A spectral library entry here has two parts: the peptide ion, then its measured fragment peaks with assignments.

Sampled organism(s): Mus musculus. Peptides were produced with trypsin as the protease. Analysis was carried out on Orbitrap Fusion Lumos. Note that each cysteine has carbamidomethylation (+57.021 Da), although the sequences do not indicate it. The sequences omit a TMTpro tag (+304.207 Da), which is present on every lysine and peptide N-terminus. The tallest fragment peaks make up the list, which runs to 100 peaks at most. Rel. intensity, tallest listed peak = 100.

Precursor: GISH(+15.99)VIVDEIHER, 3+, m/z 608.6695
715.405 / 100 [b4]
798.373 / 66 [y6]
475.320 / 59 [b2]
814.473 / 49 [b5]
897.441 / 45 [y7]
683.347 / 37 [y5]
451.320 / 34
786.479 / 31 [a5]
554.304 / 22 [y4]
241.093 / 22 [SH(+15.99) internal]
175.119 / 21 [y1]
362.236 / 20 [b1]
110.071 / 17 [immonium H]
562.352 / 16 [b3]
441.220 / 15 [y3]
1010.525 / 15 [y8]
305.214 / 15 [whole tag]
230.170 / 14
136.076 / 13
579.378 / 13
424.194 / 12 [y3-NH3]
927.557 / 12 [b6]
1060.655 / 10
520.305 / 10
447.325 / 10 [a2]
323.225 / 10
418.298 / 9
185.165 / 8 [VI-CO internal]
538.352 / 8
120.081 / 7
705.372 / 7
781.348 / 7 [y6-NH3]
548.375 / 7
836.412 / 7
380.189 / 6 [EIH internal]
304.161 / 6 [y2]
223.082 / 6 [SH(+15.99)-H2O internal]
1222.621 / 6
388.288 / 6
267.109 / 6 [HE internal]
899.562 / 6 [a6]
697.395 / 6 [b4-H2O]
638.383 / 6
376.253 / 6
665.337 / 5 [y5-H2O]
339.203 / 5
564.404 / 5
907.428 / 5
552.368 / 5
1109.591 / 4 [y9]
687.408 / 4 [a4]
420.241 / 4
495.220 / 4 [DEIH internal]
621.426 / 4
183.149 / 4
390.304 / 4
635.405 / 4
692.426 / 3
508.341 / 3
236.103 / 3
251.150 / 3 [IH internal]
159.091 / 3
750.458 / 3
211.144 / 3
714.404 / 3
208.108 / 3
660.399 / 3
778.517 / 3
880.416 / 3 [y7-NH3]
463.282 / 3
158.092 / 3 [y1-NH3]
544.341 / 3 [b3-H2O]
519.344 / 3
606.305 / 3
354.177 / 3 [ISH(+15.99) internal]
404.283 / 3
384.738 / 3
276.145 / 3
232.177 / 3
213.160 / 2 [VI internal]
245.077 / 2 [DE internal]
624.262 / 2
221.114 / 2 [y3++]
1061.547 / 2
780.363 / 2 [y6-H2O]
181.580 / 2
309.156 / 2
215.103 / 2 [VD internal]
156.077 / 2
1245.619 / 2 [y10-NH3]
244.092 / 2
137.034 / 2
201.123 / 2 [IS internal]
240.134 / 2
183.113 / 2 [IS-H2O internal]
182.056 / 2
159.076 / 2
813.474 / 2
879.433 / 2 [y7-H2O]
777.515 / 2
Confidence: strong

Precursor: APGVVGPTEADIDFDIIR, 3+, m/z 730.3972
376.251 / 100 [b1]
629.394 / 86 [b4]
530.326 / 53 [b3]
572.373 / 44
663.383 / 43 [y5]
120.080 / 42 [immonium F]
1077.557 / 41 [y9]
451.320 / 40
175.119 / 40 [y1]
891.493 / 35 [y7]
305.214 / 34 [whole tag]
601.400 / 33 [a4]
1006.521 / 33 [y8]
728.463 / 33 [b5]
401.287 / 32 [y3]
362.236 / 31
732.403 / 30
778.410 / 30 [y6]
854.451 / 30
418.298 / 28
110.071 / 25
230.170 / 24
785.484 / 24 [b6]
1307.649 / 23 [y11]
136.075 / 22
544.378 / 22
159.091 / 20
969.480 / 18
632.431 / 17
238.118 / 17 [GPT-H2O internal]
641.395 / 17
564.404 / 16
1206.600 / 16 [y10]
348.257 / 15 [a1]
323.225 / 14
531.382 / 14
155.081 / 13 [PG internal]
617.395 / 13
388.287 / 12
1404.698 / 12 [y12]
181.097 / 12 [PT-H2O internal]
650.363 / 12
199.107 / 11 [PT internal]
698.332 / 10
835.426 / 10
256.129 / 10 [GPT internal]
171.113 / 10 [PT-CO internal]
183.149 / 9
614.418 / 9
229.118 / 9 [DI internal]
201.123 / 8 [DI-CO internal]
489.336 / 8
1461.729 / 8 [y13]
181.587 / 8
288.203 / 8 [y2]
213.087 / 8
227.102 / 8
516.314 / 8 [y4]
212.103 / 7
1226.476 / 7
503.293 / 7
254.147 / 7
390.303 / 7
966.463 / 7
535.269 / 7
960.513 / 7
286.150 / 7
723.377 / 7
491.214 / 6 [DIDF internal]
167.081 / 6
246.127 / 6
589.400 / 6
271.176 / 6 [y2-NH3]
997.498 / 6
185.092 / 6
1070.529 / 6
197.128 / 5
754.375 / 5
546.358 / 5
158.092 / 5 [y1-NH3]
1230.560 / 5
1112.601 / 5
306.159 / 5
420.242 / 5
704.409 / 5
228.134 / 5
895.430 / 5
907.397 / 5
223.144 / 5
737.390 / 5
215.138 / 5
1345.585 / 5
199.180 / 5
211.107 / 5
404.283 / 5
406.262 / 5
797.430 / 5
533.325 / 5
169.133 / 5
235.108 / 4
Confidence: very strong

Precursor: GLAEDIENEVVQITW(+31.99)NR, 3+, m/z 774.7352
790.427 / 100 [b5]
662.422 / 66
451.320 / 50
120.081 / 43
1436.799 / 38
948.489 / 37 [y7]
1223.688 / 32
849.421 / 28 [y6]
903.510 / 28 [b6]
418.299 / 27
136.076 / 26
1032.552 / 24 [b7]
721.364 / 23 [y5]
546.357 / 22 [b3]
608.279 / 21 [y4]
1275.639 / 21 [b9]
305.214 / 21 [whole tag]
1322.755 / 20
490.205 / 20 [y3-NH3]
475.320 / 19 [b2]
549.339 / 19
675.399 / 18 [b4]
2940.461 / 16
230.170 / 16
760.478 / 15
699.436 / 15
1047.558 / 14 [y8]
1583.865 / 14
389.218 / 14
276.134 / 14
876.500 / 13
175.119 / 13 [y1]
966.586 / 12
552.368 / 12
548.374 / 12
244.093 / 11
226.082 / 11
1711.925 / 10
201.123 / 10
388.288 / 10
684.371 / 10
1840.968 / 9
489.336 / 9
1094.647 / 8
856.529 / 8
110.071 / 7
390.304 / 7
832.396 / 7 [y6-NH3]
537.303 / 7
248.139 / 7
531.383 / 7
585.340 / 7
685.421 / 7
598.389 / 7
507.232 / 7 [y3]
420.242 / 6
670.338 / 6
323.225 / 6
228.134 / 6
215.139 / 6
1555.870 / 6
362.236 / 6 [b1]
1290.642 / 6 [y10]
213.087 / 6
538.352 / 6
564.404 / 5
380.242 / 5
159.092 / 5 [immonium W]
391.234 / 5
815.494 / 5
243.134 / 5
372.192 / 5
229.118 / 5
371.208 / 5
376.252 / 5
197.128 / 5
695.369 / 5
212.103 / 5
930.458 / 5
240.098 / 5
216.098 / 5
789.426 / 4
289.162 / 4 [y2]
183.149 / 4
1176.601 / 4 [y9]
1195.692 / 4
245.077 / 4
199.180 / 4
1294.764 / 4
975.568 / 4
1017.539 / 4
231.113 / 4
502.302 / 4
1109.556 / 4
227.103 / 4
660.426 / 4
1146.595 / 4 [b8]
565.364 / 4
183.113 / 4
312.152 / 4
Confidence: strong

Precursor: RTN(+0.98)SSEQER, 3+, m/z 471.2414
1254.586 / 100
175.119 / 79 [y1]
110.071 / 79
951.402 / 27 [y8]
735.327 / 27 [y6]
339.198 / 23 [b3++]
403.230 / 22
591.291 / 21
225.043 / 21
158.092 / 20 [y1-NH3]
432.220 / 17 [y3]
112.087 / 15 [immonium R-NH3]
167.055 / 15
116.070 / 13
648.293 / 12 [y5]
323.225 / 12
272.171 / 11
476.755 / 11
620.289 / 11
490.752 / 10 [b6++]
328.184 / 10
545.776 / 10 [b7-H2O++]
499.265 / 10
494.239 / 10
643.295 / 10
274.187 / 9
223.063 / 9
149.045 / 9
115.086 / 9
258.156 / 9
618.784 / 9
444.289 / 8
136.076 / 8
363.198 / 8
850.353 / 8 [y7]
301.129 / 8
303.206 / 8
169.034 / 8
195.076 / 7
207.642 / 7
231.161 / 7 [b1++]
166.061 / 7
179.093 / 7
516.047 / 7
156.077 / 7
323.277 / 7
305.215 / 7 [whole tag]
655.277 / 6
414.209 / 6 [y3-H2O]
388.733 / 6
660.364 / 6 [b3-NH3]
157.108 / 6 [y1-H2O]
110.069 / 6
230.170 / 6
1219.888 / 6
197.103 / 6
199.071 / 6
231.108 / 6
343.037 / 5
254.162 / 5
240.098 / 5
399.222 / 5
151.024 / 5
167.082 / 5
184.068 / 5
153.102 / 5
151.096 / 5
172.938 / 4
197.704 / 4
179.235 / 4
113.071 / 4
142.695 / 4
120.069 / 4
169.134 / 4
125.499 / 4
121.856 / 3
113.445 / 3
112.376 / 3
Confidence: very strong

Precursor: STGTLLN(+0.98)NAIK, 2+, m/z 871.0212
451.320 / 100 [y1]
230.170 / 80
764.447 / 77 [b5]
651.363 / 76 [b4]
305.214 / 60 [whole tag]
749.484 / 50 [y4]
877.530 / 37 [b6]
392.246 / 34 [b1]
864.510 / 30 [y5]
564.404 / 28 [y2]
175.119 / 26
992.558 / 25 [b7]
736.451 / 24 [a5]
635.441 / 23 [y3]
110.071 / 23
550.315 / 22 [b3]
183.076 / 22
272.124 / 20
201.087 / 18
623.368 / 18 [a4]
232.177 / 17
934.493 / 17
746.436 / 16 [b5-H2O]
1106.602 / 16 [b8]
1584.913 / 16
418.205 / 15
301.114 / 15 [N(+0.98)NA internal]
493.294 / 15 [b2]
388.288 / 13
1177.640 / 12 [b9]
419.258 / 12
323.225 / 12
720.420 / 10
607.337 / 10
633.354 / 10 [b4-H2O]
136.075 / 9
230.077 / 8 [N(+0.98)N internal]
348.256 / 8
364.252 / 8 [a1]
475.283 / 8 [b2-H2O]
181.589 / 8
734.395 / 7
222.157 / 7
343.161 / 7 [LN(+0.98)N internal]
732.457 / 7 [y4-NH3]
465.297 / 7 [a2]
371.089 / 7
1286.609 / 7
155.081 / 7
798.442 / 7
244.129 / 7
173.149 / 7
859.517 / 7 [b6-H2O]
718.443 / 6
362.235 / 6
1685.630 / 6
977.596 / 6 [y6]
849.535 / 6 [a6]
1171.078 / 6
376.252 / 6
1164.497 / 6
1124.589 / 6
1587.938 / 6
760.383 / 6
414.199 / 6 [LN(+0.98)NA internal]
120.080 / 6
1078.605 / 6 [a8]
707.388 / 6
235.118 / 5
321.209 / 5
708.378 / 5
1165.127 / 5
1290.727 / 5 [b10]
185.091 / 5
785.418 / 5
414.233 / 5
115.086 / 5
159.125 / 5
445.276 / 5
598.252 / 5
284.124 / 5
259.092 / 5
916.428 / 5
959.584 / 5
296.888 / 5
507.363 / 5
1280.781 / 5
213.087 / 4
156.077 / 4
159.076 / 4 [TG internal]
189.014 / 4
161.588 / 4
158.092 / 4
166.061 / 4
147.408 / 4
143.081 / 3
147.322 / 3
125.293 / 3
121.191 / 3
Confidence: very strong

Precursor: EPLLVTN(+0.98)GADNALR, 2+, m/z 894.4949
716.368 / 100 [y7]
473.283 / 54 [y4]
434.257 / 39 [b1]
574.388 / 30
175.119 / 26 [y1]
461.304 / 26
1630.855 / 26
831.395 / 21 [y8]
362.235 / 21
1354.730 / 19 [y13]
406.262 / 16 [a1]
861.517 / 15
230.170 / 13
305.214 / 13 [whole tag]
706.427 / 12
757.477 / 12 [b4]
211.144 / 10 [PL internal]
433.309 / 10
918.539 / 10
764.466 / 9
798.482 / 8
785.389 / 8
451.320 / 8
644.394 / 8 [b3]
183.149 / 8 [PL-CO internal]
616.399 / 8 [a3]
927.514 / 7
932.442 / 7 [y9]
508.341 / 7
324.228 / 7 [PLL internal]
1613.840 / 7
1031.510 / 6 [y10]
158.092 / 6 [y1-NH3]
1627.843 / 6
271.176 / 6 [y2-NH3]
456.256 / 6 [y4-NH3]
813.386 / 5 [y8-H2O]
814.368 / 5 [y8-NH3]
860.516 / 5
856.546 / 5 [b5]
699.341 / 5 [y7-NH3]
588.310 / 5 [y5]
232.177 / 5
110.071 / 4
1144.596 / 4 [y11]
429.172 / 4
359.240 / 4 [y3]
703.390 / 4
301.114 / 4 [ADN internal]
763.464 / 4
870.493 / 4
323.225 / 4
742.349 / 3
531.309 / 3 [b2]
705.429 / 3
299.171 / 3 [NAL internal]
248.193 / 3
729.482 / 3 [a4]
412.146 / 3
571.282 / 3 [y5-NH3]
288.203 / 3 [y2]
710.424 / 3
155.081 / 3
376.251 / 3
657.281 / 3
304.230 / 3
917.534 / 3
136.075 / 3
926.517 / 3
1336.716 / 2 [y13-H2O]
395.301 / 2
781.460 / 2
181.580 / 2
546.394 / 2
460.168 / 2
544.236 / 2
1558.815 / 2
698.355 / 2 [y7-H2O]
230.076 / 2 [DN internal]
497.234 / 2
525.230 / 2
681.328 / 2
1635.833 / 2
388.287 / 2
1629.866 / 2
548.398 / 2
915.413 / 2 [y9-NH3]
913.507 / 2
176.159 / 2
1115.567 / 2
244.093 / 2 [N(+0.98)GA internal]
670.339 / 2
544.200 / 2
659.344 / 2 [y6]
342.214 / 2 [y3-NH3]
359.119 / 2 [N(+0.98)GAD internal]
594.251 / 2
627.237 / 2
156.113 / 2
358.135 / 2 [GADN internal]
Confidence: very strong